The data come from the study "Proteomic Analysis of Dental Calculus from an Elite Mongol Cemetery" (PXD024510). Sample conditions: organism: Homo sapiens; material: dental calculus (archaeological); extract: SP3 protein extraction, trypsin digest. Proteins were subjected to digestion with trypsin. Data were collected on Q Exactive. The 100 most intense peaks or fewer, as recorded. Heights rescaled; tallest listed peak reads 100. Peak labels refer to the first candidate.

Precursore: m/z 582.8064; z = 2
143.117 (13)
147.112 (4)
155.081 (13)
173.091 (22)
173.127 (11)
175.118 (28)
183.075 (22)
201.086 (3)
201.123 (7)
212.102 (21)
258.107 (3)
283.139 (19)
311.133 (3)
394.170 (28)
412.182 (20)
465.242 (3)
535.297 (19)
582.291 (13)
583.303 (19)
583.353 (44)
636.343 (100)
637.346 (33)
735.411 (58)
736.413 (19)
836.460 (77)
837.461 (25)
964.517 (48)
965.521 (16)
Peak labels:
175.118: y1 +R
535.297: y4 +NFV
636.343: y5 +T
735.411: y6 +V
836.460: y7 +T
964.517: y9 +GA
201.086: b2 +EA
258.107: b3 +G
183.075: b2-H2O
311.133: b4-H2O
412.182: b5-H2O
173.091: a2
173.127: TV-CO internal
201.123: TV internal
637.346: y5 isotope
736.413: y6 isotope
837.461: y7 isotope
965.521: y9 isotope
Assignment: EAGATVTNFVR (0.99)
Elemental formula: C50H81N15O17
Share of listed intensity explained: 75%
Bonds covered: 7 of 10
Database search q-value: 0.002
Residues whose order the peaks leave open: E1-A2, N8-V10